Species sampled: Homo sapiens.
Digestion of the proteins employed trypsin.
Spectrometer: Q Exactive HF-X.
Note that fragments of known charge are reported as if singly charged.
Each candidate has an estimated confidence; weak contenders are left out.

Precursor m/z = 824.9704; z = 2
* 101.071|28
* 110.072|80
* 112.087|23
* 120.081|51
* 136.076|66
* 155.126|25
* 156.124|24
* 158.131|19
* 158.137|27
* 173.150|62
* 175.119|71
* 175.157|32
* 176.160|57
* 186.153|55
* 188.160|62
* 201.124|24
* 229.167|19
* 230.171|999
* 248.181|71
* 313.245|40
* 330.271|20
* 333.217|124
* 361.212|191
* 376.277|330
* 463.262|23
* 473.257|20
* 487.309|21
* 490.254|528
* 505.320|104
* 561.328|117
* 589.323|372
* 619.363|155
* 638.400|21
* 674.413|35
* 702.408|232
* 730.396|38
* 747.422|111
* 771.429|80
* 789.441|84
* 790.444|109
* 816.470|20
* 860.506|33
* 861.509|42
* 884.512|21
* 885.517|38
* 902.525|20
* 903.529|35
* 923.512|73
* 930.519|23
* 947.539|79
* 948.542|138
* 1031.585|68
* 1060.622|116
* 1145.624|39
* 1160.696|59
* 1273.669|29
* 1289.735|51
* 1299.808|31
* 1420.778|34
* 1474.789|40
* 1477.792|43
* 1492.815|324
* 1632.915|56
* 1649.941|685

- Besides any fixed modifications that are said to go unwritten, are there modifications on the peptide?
  Yep: a TMT 6/10/11-plex tag on the N-terminus and a TMT 6/10/11-plex tag on K10.

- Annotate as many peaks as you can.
  376.28 = y1; 505.32 = y2; 619.36 = y3; 747.42 = y4; 860.51 = y5; 947.54 = y6; 1060.62 = y7; 361.21 = b1; 490.25 = b2; 589.32 = b3; 702.41 = b4; 789.44 = b5; 902.53 = b6; 1273.67 = b9; 487.31 = y2-H2O; 730.40 = y4-NH3; 930.52 = y6-NH3; 771.43 = b5-H2O; 884.51 = b6-H2O; 333.22 = a1; 561.33 = a3; 674.41 = a4; 201.12 = internal-IS; 101.07 = immonium Q; 230.17 = tag ion

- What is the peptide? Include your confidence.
  (tmt)-MEVISLQNEK(tmt) 0.99

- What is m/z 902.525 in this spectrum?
  The ion observed at m/z 902.525 is b6. It represents the first 6 residues (MEVISL), charge 1+.

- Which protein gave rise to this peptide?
  DNA repair protein RAD50 (RAD50, Q92878), residues 502 to 511.

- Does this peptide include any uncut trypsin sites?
  The peptide contains none.

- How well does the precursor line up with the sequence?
  The error is -0.5 ppm, given a calculated m/z of 824.9708.